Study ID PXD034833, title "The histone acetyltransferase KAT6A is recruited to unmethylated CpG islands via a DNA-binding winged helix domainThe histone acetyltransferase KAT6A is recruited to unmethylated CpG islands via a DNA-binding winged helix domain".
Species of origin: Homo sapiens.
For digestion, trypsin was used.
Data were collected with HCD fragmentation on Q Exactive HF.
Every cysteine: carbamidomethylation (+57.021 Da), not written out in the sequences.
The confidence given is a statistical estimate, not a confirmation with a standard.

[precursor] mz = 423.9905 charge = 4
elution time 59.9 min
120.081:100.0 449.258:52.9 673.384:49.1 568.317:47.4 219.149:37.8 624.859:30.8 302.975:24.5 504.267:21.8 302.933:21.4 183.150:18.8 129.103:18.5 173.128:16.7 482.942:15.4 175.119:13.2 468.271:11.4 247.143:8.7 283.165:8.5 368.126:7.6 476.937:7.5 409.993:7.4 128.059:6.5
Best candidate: FVTPLKEALEAYRR, probability 0.99
Formula: C78H125N21O21; Explained intensity: 73%; Bonds covered: 7 of 13; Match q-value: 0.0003; Protein match: DNA polymerase epsilon subunit 3 (POLE3, Q9NRF9); Protein's organism: Homo sapiens; Observed mass: 1691.933 Da; Order not shown by the fragments: F1-V2, E7-E10, A11-R13
Fragment annotation: 120.081 is F immonium | 175.119 is y1+ | 219.149 is a2+ | 247.143 is b2+ | 283.165 is y4++ | 449.258 is y11+++ | 482.942 is y12+++ | 504.267 is y8++ | 568.317 is y9++ | 624.859 is y10++ | 673.384 is y11++